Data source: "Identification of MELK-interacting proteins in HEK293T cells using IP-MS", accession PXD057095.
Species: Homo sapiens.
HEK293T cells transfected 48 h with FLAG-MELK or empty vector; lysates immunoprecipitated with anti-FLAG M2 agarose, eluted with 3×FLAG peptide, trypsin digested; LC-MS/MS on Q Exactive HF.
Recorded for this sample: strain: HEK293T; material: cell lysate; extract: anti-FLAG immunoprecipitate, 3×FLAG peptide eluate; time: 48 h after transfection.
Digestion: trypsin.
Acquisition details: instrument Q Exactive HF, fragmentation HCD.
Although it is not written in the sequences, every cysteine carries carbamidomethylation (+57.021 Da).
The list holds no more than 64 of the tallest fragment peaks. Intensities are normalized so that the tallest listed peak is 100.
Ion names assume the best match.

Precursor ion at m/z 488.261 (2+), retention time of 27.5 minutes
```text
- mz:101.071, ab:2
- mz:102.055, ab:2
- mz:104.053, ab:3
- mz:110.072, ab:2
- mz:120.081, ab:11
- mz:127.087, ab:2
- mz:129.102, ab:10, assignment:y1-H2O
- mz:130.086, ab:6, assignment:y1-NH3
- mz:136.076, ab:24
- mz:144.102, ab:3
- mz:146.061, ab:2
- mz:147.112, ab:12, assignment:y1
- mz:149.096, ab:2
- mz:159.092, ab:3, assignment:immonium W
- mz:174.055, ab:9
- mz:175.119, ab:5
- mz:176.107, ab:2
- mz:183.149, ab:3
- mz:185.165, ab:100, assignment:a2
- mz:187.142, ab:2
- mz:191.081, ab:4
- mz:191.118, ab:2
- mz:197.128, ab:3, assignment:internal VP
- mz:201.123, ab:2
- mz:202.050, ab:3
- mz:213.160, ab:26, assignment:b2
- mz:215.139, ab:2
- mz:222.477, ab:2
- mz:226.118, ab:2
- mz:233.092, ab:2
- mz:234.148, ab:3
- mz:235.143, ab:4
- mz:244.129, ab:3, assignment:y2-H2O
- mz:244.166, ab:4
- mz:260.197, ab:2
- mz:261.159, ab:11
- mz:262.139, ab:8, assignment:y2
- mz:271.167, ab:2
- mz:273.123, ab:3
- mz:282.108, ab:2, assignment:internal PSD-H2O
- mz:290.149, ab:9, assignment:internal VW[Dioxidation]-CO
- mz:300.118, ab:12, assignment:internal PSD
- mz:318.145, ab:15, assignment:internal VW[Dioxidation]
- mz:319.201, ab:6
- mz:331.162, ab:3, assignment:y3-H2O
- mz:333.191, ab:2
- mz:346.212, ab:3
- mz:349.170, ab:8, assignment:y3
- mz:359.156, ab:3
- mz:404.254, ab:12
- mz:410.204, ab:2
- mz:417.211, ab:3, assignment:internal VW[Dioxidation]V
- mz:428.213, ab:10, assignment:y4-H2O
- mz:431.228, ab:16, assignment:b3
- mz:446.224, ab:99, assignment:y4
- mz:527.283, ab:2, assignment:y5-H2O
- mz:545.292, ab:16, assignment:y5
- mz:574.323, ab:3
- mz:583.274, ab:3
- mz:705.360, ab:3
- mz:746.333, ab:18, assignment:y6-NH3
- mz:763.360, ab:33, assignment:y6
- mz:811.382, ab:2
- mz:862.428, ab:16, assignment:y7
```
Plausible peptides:
- LVW[Dioxidation]VPSDK: 0.90
Mods: dioxidation on W3 | Formula: C45H70N10O14 | Monoisotopic mass: 974.5073 Da | Intensity explained: 73% | Backbone bonds with an ion: 7 of 7 | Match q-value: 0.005 | Protein match: Myosin-9 (MYH9, P35579) | Position in protein: 31-38 | Protein's organism: Homo sapiens | Order not fixed by the main ion series: none